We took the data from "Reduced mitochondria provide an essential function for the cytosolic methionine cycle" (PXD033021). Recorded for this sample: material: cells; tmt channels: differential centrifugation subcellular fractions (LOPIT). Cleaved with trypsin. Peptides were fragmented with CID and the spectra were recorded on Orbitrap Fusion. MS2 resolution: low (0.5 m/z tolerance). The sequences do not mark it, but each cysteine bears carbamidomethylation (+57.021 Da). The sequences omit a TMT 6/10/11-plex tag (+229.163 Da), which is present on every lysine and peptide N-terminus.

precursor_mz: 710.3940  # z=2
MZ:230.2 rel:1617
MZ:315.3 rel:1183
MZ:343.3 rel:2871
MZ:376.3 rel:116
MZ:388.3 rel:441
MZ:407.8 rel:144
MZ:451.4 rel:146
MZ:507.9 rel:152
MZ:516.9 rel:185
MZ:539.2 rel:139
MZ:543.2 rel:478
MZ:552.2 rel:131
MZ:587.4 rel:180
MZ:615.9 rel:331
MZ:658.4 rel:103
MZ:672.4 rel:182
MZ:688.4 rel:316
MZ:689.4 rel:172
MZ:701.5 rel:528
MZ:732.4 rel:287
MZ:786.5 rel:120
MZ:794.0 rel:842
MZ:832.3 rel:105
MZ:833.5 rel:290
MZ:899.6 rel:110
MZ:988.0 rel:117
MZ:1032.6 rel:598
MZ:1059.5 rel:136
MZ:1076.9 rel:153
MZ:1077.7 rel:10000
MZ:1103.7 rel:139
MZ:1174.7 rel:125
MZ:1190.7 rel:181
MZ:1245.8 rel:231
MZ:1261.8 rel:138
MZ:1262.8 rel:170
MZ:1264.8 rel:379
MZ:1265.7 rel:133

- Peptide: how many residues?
  Length: 12 residues.

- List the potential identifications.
  IPFTGSAEAAAR
Probability: 0.99
Competing matches: none found

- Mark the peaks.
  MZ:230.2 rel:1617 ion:unknown
MZ:315.3 rel:1183 ion:a1
MZ:343.3 rel:2871 ion:b1
MZ:376.3 rel:116 ion:unknown
MZ:388.3 rel:441 ion:y4
MZ:407.8 rel:144 ion:unknown
MZ:451.4 rel:146 ion:unknown
MZ:507.9 rel:152 ion:unknown
MZ:516.9 rel:185 ion:unknown
MZ:539.2 rel:139 ion:unknown
MZ:543.2 rel:478 ion:unknown
MZ:552.2 rel:131 ion:unknown
MZ:587.4 rel:180 ion:unknown
MZ:615.9 rel:331 ion:unknown
MZ:658.4 rel:103 ion:unknown
MZ:672.4 rel:182 ion:unknown
MZ:688.4 rel:316 ion:b4
MZ:689.4 rel:172 ion:b4 13C
MZ:701.5 rel:528 ion:precursor-H2O(2+)
MZ:732.4 rel:287 ion:y8
MZ:786.5 rel:120 ion:unknown
MZ:794.0 rel:842 ion:unknown
MZ:832.3 rel:105 ion:unknown
MZ:833.5 rel:290 ion:y9
MZ:899.6 rel:110 ion:unknown
MZ:988.0 rel:117 ion:unknown
MZ:1032.6 rel:598 ion:b8
MZ:1059.5 rel:136 ion:unknown
MZ:1076.9 rel:153 ion:unknown
MZ:1077.7 rel:10000 ion:y11
MZ:1103.7 rel:139 ion:unknown
MZ:1174.7 rel:125 ion:b10
MZ:1190.7 rel:181 ion:unknown
MZ:1245.8 rel:231 ion:b11
MZ:1261.8 rel:138 ion:unknown
MZ:1262.8 rel:170 ion:unknown
MZ:1264.8 rel:379 ion:unknown
MZ:1265.7 rel:133 ion:unknown

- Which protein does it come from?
  Actin-binding protein F (PAPYR_115, A0ABQ8UXR4), residues 947 to 958.

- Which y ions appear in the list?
  y4, y8, y9 and y11.